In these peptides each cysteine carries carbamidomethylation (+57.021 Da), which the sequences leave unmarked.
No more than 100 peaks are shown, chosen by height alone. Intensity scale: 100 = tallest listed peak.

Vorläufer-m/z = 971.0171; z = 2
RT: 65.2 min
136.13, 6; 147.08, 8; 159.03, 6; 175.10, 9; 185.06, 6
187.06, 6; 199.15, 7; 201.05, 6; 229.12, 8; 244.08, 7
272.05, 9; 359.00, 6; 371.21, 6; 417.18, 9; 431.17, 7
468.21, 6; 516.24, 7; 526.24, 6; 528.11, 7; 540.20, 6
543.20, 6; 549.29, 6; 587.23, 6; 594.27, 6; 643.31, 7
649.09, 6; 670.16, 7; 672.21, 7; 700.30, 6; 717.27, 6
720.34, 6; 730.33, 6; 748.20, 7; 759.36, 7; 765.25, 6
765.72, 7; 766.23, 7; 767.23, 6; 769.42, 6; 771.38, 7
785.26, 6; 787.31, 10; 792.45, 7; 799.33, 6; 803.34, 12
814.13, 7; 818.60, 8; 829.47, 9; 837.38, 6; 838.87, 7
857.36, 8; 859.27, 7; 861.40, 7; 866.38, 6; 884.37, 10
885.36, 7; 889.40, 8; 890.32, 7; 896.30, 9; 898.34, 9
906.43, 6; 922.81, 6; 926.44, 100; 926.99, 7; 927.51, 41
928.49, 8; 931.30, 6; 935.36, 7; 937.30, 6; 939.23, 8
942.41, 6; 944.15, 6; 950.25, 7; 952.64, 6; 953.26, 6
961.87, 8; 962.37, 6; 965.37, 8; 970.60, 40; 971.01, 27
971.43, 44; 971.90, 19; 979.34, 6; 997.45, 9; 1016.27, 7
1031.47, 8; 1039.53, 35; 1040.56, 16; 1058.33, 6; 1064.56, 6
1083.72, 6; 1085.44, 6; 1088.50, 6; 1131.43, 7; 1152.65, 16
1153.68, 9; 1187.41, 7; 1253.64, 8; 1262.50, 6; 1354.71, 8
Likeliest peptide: VEDAGDTTLLPGELIELR (99%)
PTMs: none | Calculated monoisotopic mass: 1940.0102 Da | Share of listed intensity explained: 30% | Cleavages seen: 10 of 17 | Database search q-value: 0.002 | Precursor neutral mass: 1940.020 Da
Fragment annotation: 175.10 is y1, 201.05 is a2, 229.12 is b2, 417.18 is y3, 587.23 is b6, 643.31 is y5, 670.16 is b7-18, 829.47 is y7, 857.36 is y16^2, 884.37 is b9-18, 885.36 is b9-18+i, 926.44 is y8, 961.87 is prec-18^2, 997.45 is b10-18, 1039.53 is y9, 1040.56 is y9+i, 1152.65 is y10, 1153.68 is y10+i, 1253.64 is y11, 1354.71 is y12

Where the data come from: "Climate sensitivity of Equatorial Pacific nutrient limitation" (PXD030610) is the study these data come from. Conditions of this sample: organism: marine plankton community; material: filtered near-surface seawater particles. Cleavage enzyme: trypsin. The mass spectrometer was Orbitrap Fusion. The fragment scans are low resolution (about ±0.5 m/z).